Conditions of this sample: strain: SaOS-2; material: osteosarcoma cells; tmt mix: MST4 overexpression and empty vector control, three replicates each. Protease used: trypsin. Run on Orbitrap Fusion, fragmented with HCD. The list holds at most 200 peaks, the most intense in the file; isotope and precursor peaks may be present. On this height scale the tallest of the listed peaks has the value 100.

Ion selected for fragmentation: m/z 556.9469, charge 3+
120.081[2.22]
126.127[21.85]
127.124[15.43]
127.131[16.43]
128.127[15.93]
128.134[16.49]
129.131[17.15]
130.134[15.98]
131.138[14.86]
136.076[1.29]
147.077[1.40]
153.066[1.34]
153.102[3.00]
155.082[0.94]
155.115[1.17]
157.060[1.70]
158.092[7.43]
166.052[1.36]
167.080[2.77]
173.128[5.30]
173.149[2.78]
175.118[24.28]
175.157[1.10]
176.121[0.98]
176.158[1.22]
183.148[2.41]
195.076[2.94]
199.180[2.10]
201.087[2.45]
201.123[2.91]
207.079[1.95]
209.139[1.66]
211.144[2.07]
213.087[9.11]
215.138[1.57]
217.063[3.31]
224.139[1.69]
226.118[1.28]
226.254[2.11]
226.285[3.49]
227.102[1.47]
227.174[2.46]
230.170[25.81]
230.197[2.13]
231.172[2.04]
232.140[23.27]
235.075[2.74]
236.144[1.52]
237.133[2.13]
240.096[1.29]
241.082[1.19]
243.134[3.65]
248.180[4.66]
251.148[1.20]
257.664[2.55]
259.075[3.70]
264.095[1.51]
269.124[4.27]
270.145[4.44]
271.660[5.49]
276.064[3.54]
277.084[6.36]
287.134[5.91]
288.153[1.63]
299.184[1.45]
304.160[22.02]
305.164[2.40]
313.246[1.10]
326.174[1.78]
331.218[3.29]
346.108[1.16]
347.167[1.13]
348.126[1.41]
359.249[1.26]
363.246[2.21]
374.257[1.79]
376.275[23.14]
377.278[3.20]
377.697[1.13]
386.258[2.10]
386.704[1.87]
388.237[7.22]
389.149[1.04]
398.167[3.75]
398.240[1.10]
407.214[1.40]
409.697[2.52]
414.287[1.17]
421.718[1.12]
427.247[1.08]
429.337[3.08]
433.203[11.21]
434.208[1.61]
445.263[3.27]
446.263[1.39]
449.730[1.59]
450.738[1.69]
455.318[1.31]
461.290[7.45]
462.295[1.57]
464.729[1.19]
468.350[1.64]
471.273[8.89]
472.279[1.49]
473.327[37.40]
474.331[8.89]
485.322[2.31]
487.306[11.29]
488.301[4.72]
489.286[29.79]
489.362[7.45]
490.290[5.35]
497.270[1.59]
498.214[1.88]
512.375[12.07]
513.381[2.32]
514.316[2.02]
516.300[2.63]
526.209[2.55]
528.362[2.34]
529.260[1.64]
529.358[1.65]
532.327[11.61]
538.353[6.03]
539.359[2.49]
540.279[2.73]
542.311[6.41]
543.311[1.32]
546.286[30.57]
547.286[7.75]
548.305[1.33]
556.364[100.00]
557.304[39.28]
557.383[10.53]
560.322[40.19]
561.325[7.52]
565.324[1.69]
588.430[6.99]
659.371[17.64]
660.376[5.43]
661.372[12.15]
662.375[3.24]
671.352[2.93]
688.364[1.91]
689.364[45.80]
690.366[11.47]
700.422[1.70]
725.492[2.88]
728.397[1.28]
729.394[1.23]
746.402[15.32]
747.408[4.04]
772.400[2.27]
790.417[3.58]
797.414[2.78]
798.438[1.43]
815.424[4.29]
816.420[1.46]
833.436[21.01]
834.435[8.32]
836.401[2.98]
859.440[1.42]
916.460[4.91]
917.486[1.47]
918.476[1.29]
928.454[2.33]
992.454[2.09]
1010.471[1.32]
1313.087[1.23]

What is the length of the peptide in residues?
13 amino acid residues.

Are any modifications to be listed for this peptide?
Yes. Modification entry: a TMT 6/10/11-plex tag on the N-terminus and oxidation on M6.

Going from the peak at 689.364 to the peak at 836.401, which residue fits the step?
The peaks are 147.037 apart, matching methionine (M) with oxidation with residue mass 147.035.

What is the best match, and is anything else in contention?
[TMT6plex]-TGTAEM[Oxidation]SSILEER (very strong)

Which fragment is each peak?
126.127 reporter, 127.124 reporter, 127.131 reporter, 128.127 reporter, 128.134 reporter, 129.131 reporter, 130.134 reporter, 131.138 reporter, 158.092 y1-NH3, 173.128 int SI-CO, 175.118 y1, 176.121 y1 isotope, 199.180 int IL-CO, 201.087 int AE, 201.123 int SI, 207.079 int M[Oxidation]S-CO, 215.138 int LE-CO, 217.063 int M[Oxidation]S-H2O, 227.174 int IL, 230.170 cleaved tag, 231.172 cleaved tag isotope, 235.075 int M[Oxidation]S, 243.134 int LE, 259.075 int EM[Oxidation]-H2O, 270.145 int SSI-H2O, 277.084 int EM[Oxidation], 287.134 y2-NH3, 288.153 int SSI, 304.160 y2, 305.164 y2 isotope, 331.218 b1, 388.237 b2, 433.203 y3, 434.208 y3 isotope, 461.290 a3, 462.295 a3 isotope, 471.273 b3-H2O, 472.279 b3-H2O isotope, 489.286 b3, 490.290 b3 isotope, 529.260 y4-NH3, 532.327 a4, 542.311 b4-H2O, 543.311 b4-H2O isotope, 546.286 y4, 547.286 y4 isotope, 560.322 b4, 561.325 b4 isotope, 659.371 y5, 660.376 y5 isotope, 661.372 a5, 662.375 a5 isotope, 671.352 b5-H2O, 689.364 b5, 690.366 b5 isotope, 728.397 y6-H2O, 729.394 y6-H2O isotope, 746.402 y6, 747.408 y6 isotope, 772.400 b6-CH4SO, 815.424 y7-H2O, 816.420 y7-H2O isotope, 833.436 y7, 834.435 y7 isotope, 836.401 b6, 992.454 b8-H2O, 1010.471 b8

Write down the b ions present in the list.
b1, b2, b3, b4, b5, b6 and b8.

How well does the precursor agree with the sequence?
Error -3.0 ppm vs. calculated m/z 556.9486.

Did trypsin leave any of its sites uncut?
Missed cleavages: none.